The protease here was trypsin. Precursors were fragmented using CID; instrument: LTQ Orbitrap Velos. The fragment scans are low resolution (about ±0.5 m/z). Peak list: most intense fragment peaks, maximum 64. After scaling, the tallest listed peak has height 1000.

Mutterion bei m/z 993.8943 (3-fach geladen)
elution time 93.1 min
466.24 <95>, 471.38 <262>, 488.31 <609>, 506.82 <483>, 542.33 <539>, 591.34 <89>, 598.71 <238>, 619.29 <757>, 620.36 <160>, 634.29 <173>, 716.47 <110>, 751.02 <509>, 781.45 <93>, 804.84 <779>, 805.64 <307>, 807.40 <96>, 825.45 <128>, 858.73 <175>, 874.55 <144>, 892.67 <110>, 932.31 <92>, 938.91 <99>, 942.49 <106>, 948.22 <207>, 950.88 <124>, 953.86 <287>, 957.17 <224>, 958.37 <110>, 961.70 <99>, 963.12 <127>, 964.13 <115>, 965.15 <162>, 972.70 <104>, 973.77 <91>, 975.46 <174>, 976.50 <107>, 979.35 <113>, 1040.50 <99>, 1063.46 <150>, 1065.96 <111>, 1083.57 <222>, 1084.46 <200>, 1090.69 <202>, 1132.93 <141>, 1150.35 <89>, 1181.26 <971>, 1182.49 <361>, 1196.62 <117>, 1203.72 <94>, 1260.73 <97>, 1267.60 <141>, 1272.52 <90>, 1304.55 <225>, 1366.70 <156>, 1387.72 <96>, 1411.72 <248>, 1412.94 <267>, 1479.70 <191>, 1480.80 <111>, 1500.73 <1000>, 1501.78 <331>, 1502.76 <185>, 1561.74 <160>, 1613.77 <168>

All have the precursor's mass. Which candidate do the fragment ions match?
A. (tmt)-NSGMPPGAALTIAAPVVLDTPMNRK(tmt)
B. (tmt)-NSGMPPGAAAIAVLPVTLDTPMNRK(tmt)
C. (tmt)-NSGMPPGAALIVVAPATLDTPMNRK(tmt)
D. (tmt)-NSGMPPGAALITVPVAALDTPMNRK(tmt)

B. Series b and y, matched ions: 10 for A, 21 for B, 11 for C and 10 for D.

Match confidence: 99%
Ion assignments: 874.55: y5; 975.46: y6; 1090.69: y7; 1203.72: y8; 1304.55: y9; 1500.73: y11; 751.02: y11^2; 1613.77: y12; 807.40: y12^2; 892.67: y14^2; 1132.93: y20^2; 1181.26: y21^2; 488.31: b3; 619.29: b4; 716.47: b5; 506.82: b9^2; 1083.57: b10; 542.33: b10^2; 1196.62: b11; 1267.60: b12; 634.29: b12^2; 1366.70: b13; 1479.70: b14; 591.34: a4; 620.36: b4+i; 976.50: y6+i; 1480.80: b14+i; 1501.78: y11+i